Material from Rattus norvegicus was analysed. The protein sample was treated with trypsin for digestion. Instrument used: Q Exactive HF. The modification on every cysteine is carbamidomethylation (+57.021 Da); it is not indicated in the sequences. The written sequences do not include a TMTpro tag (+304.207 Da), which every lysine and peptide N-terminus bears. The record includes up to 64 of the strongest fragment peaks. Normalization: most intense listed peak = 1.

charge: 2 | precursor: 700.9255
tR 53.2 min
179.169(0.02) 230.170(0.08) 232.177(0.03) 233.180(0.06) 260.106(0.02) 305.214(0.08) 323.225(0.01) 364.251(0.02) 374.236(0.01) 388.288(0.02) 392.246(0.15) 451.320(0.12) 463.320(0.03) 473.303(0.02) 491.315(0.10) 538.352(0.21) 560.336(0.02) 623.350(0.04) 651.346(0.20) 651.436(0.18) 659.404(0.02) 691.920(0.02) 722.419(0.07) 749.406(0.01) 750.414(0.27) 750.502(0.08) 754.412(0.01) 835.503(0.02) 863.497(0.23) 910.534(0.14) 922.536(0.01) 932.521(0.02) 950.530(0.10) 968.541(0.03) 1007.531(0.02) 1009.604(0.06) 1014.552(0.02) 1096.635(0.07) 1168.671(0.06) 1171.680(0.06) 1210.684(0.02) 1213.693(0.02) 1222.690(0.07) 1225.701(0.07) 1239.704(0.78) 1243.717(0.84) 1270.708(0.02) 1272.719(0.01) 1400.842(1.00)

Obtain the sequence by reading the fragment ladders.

The precursor ion at m/z 700.9255 carries charge 2+, so its neutral mass is 1399.836 Da.

With water plus a proton (19.018) as the starting point, the y ladder from the C-terminus reads:
y1 451.320: +432.302 = K(+304.21)
y2 538.352: +87.032 = S
y3 651.436: +113.084 = L/I
y4 750.502: +99.066 = V
y5 910.534: +160.032 = C(+57.02)
y6 1009.604: +99.070 = V
Taking the last y ion from MH+ leaves 391.24 = S with the terminal +304.21

Beginning at a proton (1.007), read the b ions from the N-terminus:
b1 392.246: +391.239 = S with the terminal +304.21
b2 491.315: +99.069 = V
b3 651.346: +160.031 = C(+57.02)
b4 750.414: +99.068 = V
b5 863.497: +113.083 = L/I
b6 950.530: +87.033 = S
Going from the last b ion to the whole peptide (MH+ minus water): 432.30 = K(+304.21)

The peptide in the match is SVCVLSK, at 1399.835 Da by calculation. The mass differences alone cannot distinguish L from I.

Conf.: 0.99
Fragment assignments: tag ion at 305.214, a1+ at 364.251, b1+ at 392.246, y1+ at 451.320, a2+ at 463.320, b2-H2O+ at 473.303, b2+ at 491.315, y2+ at 538.352, a3+ at 623.350, b3+ at 651.346, y3+ at 651.436, prec-H2O++ at 691.920, a4+ at 722.419, b4+ at 750.414, y4+ at 750.502, a5+ at 835.503, b5+ at 863.497, y5+ at 910.534, a6+ at 922.536, b6-H2O+ at 932.521, b6+ at 950.530, y6+ at 1009.604, prec+ at 1400.842